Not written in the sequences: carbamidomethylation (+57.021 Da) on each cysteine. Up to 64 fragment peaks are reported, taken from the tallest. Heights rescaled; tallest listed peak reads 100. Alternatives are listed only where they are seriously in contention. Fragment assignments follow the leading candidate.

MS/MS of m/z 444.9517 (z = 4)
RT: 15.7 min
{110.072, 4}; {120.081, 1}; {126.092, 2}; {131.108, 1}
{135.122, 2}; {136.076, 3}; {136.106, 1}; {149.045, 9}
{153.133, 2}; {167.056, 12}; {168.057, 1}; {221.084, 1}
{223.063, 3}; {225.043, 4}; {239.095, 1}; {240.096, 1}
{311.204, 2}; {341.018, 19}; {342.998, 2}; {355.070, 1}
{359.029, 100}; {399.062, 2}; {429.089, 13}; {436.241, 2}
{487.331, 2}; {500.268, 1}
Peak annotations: -
Matches: unknown

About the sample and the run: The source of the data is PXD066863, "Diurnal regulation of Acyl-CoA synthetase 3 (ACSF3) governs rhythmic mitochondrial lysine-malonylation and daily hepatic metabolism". Species of origin: Mus musculus. Liver extracts in 8 M urea with inhibitors, mixed with heavy SILAC reference, reduced, alkylated, LysC/trypsin digested, HLB desalted; anti-malonyl-lysine immunoaffinity enrichment; nanoLC C18 90-min gradient on Orbitrap Exploris 480. Sample details: material: liver; genotype: Acsf3 knockdown (sh-Acsf3); time: 21 hour; extract: anti-malonyl-lysine antibody enrichment; spike-in: heavy SILAC liver reference mix. Proteins were proteolysed with trypsin. Instrument: Orbitrap Exploris 480 (fragmentation by HCD).